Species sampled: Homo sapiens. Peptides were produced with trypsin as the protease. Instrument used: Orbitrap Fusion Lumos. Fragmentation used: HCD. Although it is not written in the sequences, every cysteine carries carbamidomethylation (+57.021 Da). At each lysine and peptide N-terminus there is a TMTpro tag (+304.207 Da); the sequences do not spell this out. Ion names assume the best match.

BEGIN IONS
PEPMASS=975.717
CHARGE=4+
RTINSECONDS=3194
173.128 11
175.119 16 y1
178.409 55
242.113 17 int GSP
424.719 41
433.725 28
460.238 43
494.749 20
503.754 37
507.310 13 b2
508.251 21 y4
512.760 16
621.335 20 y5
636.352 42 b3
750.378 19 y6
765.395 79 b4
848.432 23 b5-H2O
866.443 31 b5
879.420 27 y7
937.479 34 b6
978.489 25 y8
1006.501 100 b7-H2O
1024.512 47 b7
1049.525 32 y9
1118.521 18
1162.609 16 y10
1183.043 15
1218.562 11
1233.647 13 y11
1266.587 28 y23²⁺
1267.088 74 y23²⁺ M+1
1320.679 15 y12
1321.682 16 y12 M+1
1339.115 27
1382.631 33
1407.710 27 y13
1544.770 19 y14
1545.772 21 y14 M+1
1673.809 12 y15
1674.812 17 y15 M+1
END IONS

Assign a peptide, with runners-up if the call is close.
  TTEETASISGSPAESSCQVEHSSALAVEELGFER: 99%